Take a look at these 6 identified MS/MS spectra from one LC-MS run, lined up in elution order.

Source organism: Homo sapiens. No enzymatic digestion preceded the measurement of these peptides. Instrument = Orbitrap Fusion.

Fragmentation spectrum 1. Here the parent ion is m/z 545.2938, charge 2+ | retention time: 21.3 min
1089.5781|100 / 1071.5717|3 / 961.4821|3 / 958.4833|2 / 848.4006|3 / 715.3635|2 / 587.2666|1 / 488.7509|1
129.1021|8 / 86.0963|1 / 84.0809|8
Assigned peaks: y7 at 848.4006 | y8 +L at 961.4821 | b5 at 587.2666 | b6 +K at 715.3635 | b8 +KD at 958.4833 | prec at 1089.5781 | immonium K-NH3 at 84.0809 | immonium L/I at 86.0963
ID: KLDDDKKDI
Conf.: good, 90%
Cleavages seen: 5 of 8
Observed mass: 1088.573 Da
Order not shown by the fragments: K7-D8

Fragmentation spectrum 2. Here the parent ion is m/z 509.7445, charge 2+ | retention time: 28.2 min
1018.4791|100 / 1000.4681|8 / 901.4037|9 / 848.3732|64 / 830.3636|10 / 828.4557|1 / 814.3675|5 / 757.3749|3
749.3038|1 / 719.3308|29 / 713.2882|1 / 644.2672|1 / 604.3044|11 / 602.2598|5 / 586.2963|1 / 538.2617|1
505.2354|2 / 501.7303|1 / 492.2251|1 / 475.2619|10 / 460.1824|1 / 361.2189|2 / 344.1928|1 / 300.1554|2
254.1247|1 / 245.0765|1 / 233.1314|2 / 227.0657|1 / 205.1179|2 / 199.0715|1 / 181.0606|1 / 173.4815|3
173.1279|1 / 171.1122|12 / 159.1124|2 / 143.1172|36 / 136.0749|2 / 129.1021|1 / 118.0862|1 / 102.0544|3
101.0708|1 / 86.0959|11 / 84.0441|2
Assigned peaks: y1 +V at 118.0862 | y2 +S at 205.1179 | y3 +R at 361.2189 | y4 +N at 475.2619 | y5 +E at 604.3044 | y6 +D at 719.3308 | y7 +E at 848.3732 | b2 +GI at 171.1122 | b3 +E at 300.1554 | b7 at 814.3675 | b8 +S at 901.4037 | y3-NH3 at 344.1928 | y5-H2O at 586.2963 | y7-H2O at 830.3636 | a2 at 143.1172 | prec at 1018.4791 | int(ED-H2O) at 227.0657 | int(ED) at 245.0765 | immonium E-H2O at 84.0441 | immonium L/I at 86.0959 | immonium E at 102.0544
ID: GIEDENRSV
Conf.: firm, 99%
Cleavages seen: 7 of 8
Observed mass: 1017.474 Da
Order not shown by the fragments: G1-I2

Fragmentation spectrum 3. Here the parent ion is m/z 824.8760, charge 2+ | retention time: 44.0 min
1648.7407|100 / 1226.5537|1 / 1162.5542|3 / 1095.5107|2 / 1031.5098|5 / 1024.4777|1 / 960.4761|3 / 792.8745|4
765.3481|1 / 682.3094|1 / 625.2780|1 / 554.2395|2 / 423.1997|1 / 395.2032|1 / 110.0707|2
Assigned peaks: y9 at 1024.4777 | y10 +A at 1095.5107 | y11 +M at 1226.5537 | y12++ +H at 682.3094 | b4 at 423.1997 | b5 +M at 554.2395 | b6 +A at 625.2780 | b14++ at 765.3481 | y9-CH4SO at 960.4761 | y10-CH4SO at 1031.5098 | y11-CH4SO at 1162.5542 | a4 at 395.2032 | prec-CH4SO++ at 792.8745 | prec at 1648.7407 | immonium H at 110.0707
ID: GLDHMASSIERM(+15.99)GQT
Conf.: good, 90%
Cleavages seen: 5 of 14
Observed mass: 1647.737 Da
Order not shown by the fragments: G1-D3, S7-Q14

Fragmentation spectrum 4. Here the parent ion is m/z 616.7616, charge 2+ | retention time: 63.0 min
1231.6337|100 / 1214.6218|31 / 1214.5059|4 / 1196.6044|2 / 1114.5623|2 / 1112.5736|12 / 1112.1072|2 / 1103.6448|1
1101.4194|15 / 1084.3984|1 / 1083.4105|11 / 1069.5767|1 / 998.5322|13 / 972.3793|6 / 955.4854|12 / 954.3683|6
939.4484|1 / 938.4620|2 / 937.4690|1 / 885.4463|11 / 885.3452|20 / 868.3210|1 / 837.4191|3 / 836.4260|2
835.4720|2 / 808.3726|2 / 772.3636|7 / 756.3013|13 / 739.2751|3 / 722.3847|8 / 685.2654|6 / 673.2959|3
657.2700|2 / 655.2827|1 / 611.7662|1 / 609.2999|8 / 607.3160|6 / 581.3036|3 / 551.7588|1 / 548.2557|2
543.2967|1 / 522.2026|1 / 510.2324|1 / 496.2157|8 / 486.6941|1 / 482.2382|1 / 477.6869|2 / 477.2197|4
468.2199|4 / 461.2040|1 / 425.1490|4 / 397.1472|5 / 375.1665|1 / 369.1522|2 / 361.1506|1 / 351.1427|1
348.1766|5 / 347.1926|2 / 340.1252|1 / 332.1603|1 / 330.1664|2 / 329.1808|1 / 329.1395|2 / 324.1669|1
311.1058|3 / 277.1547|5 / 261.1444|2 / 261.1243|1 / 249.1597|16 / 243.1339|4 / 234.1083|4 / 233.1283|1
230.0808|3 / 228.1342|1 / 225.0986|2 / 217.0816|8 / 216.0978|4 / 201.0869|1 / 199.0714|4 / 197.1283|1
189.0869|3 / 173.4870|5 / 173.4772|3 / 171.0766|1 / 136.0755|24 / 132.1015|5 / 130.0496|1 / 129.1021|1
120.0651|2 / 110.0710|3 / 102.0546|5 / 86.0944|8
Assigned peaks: y1 +L at 132.1015 | y2 +E at 261.1444 | y3 +S at 348.1766 | y4 +E at 477.2197 | y5 +A at 548.2557 | y7 +PY at 808.3726 | b2 +YM(+15.99) at 311.1058 | b3 +N at 425.1490 | b4 +P at 522.2026 | b5 +Y at 685.2654 | b6 +A at 756.3013 | b7 +E at 885.3452 | b8 +S at 972.3793 | b9 +E at 1101.4194 | y2-H2O at 243.1339 | y3-H2O at 330.1664 | b3-CH4SO at 361.1506 | b6-NH3 at 739.2751 | b7-NH3 at 868.3210 | b8-H2O at 954.3683 | b9-H2O at 1083.4105 | b9-NH3 at 1084.3984 | a5 at 657.2700 | int(PYA) at 332.1603 | int(NPY) at 375.1665 | int(PYAE) at 461.2040 | immonium L/I at 86.0944 | immonium E at 102.0546 | immonium Y at 136.0755
ID: YM(+15.99)NPYAESEL
Conf.: firm, 99%
Cleavages seen: 8 of 9
Observed mass: 1231.509 Da
Order not shown by the fragments: Y1-M2

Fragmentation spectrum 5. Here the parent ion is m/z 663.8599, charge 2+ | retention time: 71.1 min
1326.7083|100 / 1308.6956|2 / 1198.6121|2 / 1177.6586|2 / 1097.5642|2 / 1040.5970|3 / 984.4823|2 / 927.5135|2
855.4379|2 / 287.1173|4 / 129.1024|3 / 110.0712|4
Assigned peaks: y2 +HM at 287.1173 | y8 at 855.4379 | y9 +E at 984.4823 | y10 +I at 1097.5642 | y11 +T at 1198.6121 | b9 at 927.5135 | b10 +L at 1040.5970 | b11 +H at 1177.6586 | prec at 1326.7083 | immonium H at 110.0712
ID: KTIEAAEALLHM
Conf.: firm, 99%
Cleavages seen: 7 of 11
Observed mass: 1325.705 Da
Order not shown by the fragments: A5-L9

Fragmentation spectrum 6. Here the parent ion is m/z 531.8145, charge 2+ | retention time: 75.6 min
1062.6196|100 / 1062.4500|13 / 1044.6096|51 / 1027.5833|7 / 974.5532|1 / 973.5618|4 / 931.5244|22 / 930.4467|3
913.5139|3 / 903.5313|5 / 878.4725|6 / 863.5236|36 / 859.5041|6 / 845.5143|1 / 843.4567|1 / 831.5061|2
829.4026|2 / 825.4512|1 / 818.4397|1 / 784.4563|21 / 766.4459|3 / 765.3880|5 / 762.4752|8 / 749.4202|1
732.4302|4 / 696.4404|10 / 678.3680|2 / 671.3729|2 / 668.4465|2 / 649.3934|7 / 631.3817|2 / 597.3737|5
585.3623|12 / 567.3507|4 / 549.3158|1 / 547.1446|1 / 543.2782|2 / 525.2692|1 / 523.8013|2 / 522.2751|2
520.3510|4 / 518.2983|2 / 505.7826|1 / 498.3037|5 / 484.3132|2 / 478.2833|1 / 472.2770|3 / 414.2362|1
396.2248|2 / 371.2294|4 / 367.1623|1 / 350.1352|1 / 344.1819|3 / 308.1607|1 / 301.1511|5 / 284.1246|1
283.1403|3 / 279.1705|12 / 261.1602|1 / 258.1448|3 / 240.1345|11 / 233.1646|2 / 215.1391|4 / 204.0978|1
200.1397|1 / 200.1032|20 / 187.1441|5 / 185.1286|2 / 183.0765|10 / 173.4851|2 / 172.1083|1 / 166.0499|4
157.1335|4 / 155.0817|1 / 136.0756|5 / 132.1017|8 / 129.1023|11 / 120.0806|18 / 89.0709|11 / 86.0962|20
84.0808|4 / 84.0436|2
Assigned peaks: y1 +L at 132.1017 | y2 +F at 279.1705 | y4 +KI at 520.3510 | y5 +E at 649.3934 | y6 +L at 762.4752 | y7 +T at 863.5236 | b2 +AQ at 200.1032 | b3 +T at 301.1511 | b4 +L at 414.2362 | b5 +E at 543.2782 | b6 +K at 671.3729 | b7 +I at 784.4563 | b8 +F at 931.5244 | y2-H2O at 261.1602 | y5-H2O at 631.3817 | y7-H2O at 845.5143 | y8-NH3 at 974.5532 | b2-NH3 at 183.0765 | b3-H2O at 283.1403 | b3-NH3 at 284.1246 | b4-H2O at 396.2248 | b5-H2O at 525.2692 | b7-H2O at 766.4459 | b8-H2O at 913.5139 | a2 at 172.1083 | a8 at 903.5313 | prec at 1062.6196 | int(TLE) at 344.1819 | int(LEK) at 371.2294 | int(TLEK) at 472.2770 | int(LEKI) at 484.3132 | int(EKIF) at 518.2983 | immonium E-H2O at 84.0436 | immonium K-NH3 at 84.0808 | immonium L/I at 86.0962 | immonium F at 120.0806
ID: AQTLEKIFL
Conf.: firm, 99%
Cleavages seen: 7 of 8
Observed mass: 1061.614 Da
Order not shown by the fragments: A1-Q2